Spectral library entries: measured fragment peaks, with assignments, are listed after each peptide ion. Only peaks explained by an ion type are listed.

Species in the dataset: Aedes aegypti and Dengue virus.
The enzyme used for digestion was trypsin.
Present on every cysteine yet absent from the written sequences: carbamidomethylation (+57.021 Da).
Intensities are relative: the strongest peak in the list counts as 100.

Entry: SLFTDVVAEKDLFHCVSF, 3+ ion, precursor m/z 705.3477
173.128 <100> (a2)
201.123 <21> (b2)
364.149 <15> (int FTD)
1352.626 <8> (y11)
649.274 <8> (y5)
316.149 <8> (int TDV)
463.217 <7> (int FTDV)
166.086 <6> (y1)
346.139 <6> (int FTD-H2O)
232.111 <5> (int CV-CO)
221.128 <5> (int FT-CO)
249.122 <5> (int FT)
253.117 <4> (y2)
260.106 <4> (int CV)
1152.549 <4> (y9)
187.107 <4> (int VS)
1281.592 <4> (y10)
217.081 <4> (int TD)
1451.693 <4> (y12)
215.102 <4> (int DV)
298.096 <3> (int HC)
796.342 <2> (y6)
348.192 <2> (b3)
415.219 <2> (int TDVV)
314.170 <2> (int DVV)
486.254 <2> (int EKDL)
1024.456 <2> (y8)
1005.487 <2> (y17-NH3++)
231.112 <2> (int FT-H2O)
Assignment confidence: high, 99%

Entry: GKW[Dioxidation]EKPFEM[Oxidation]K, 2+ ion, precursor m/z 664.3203
129.102 <100> (y1-H2O)
186.123 <18> (b2)
667.309 <17> (y5)
603.311 <16> (y5-CH4SO)
294.147 <8> (y2)
147.112 <7> (y1)
230.150 <7> (y2-CH4SO)
374.170 <5> (int PFE)
130.086 <5> (y1-NH3)
169.096 <5> (b2-NH3)
731.404 <5> (y6-CH4SO)
795.403 <4> (y6)
924.446 <4> (y7)
860.444 <3> (y7-CH4SO)
404.190 <3> (b3)
405.180 <3> (y3-H2O)
386.180 <3> (b3-H2O)
521.204 <2> (int PFEM[Oxidation])
102.055 <2> (Imm-E)
533.237 <2> (b4)
168.113 <2> (b2-H2O)
423.188 <2> (y3)
159.091 <2> (Imm-W)
570.254 <2> (y4)
502.264 <2> (int EKPF)
906.433 <2> (y7-H2O)
Assignment confidence: fairly high, 90%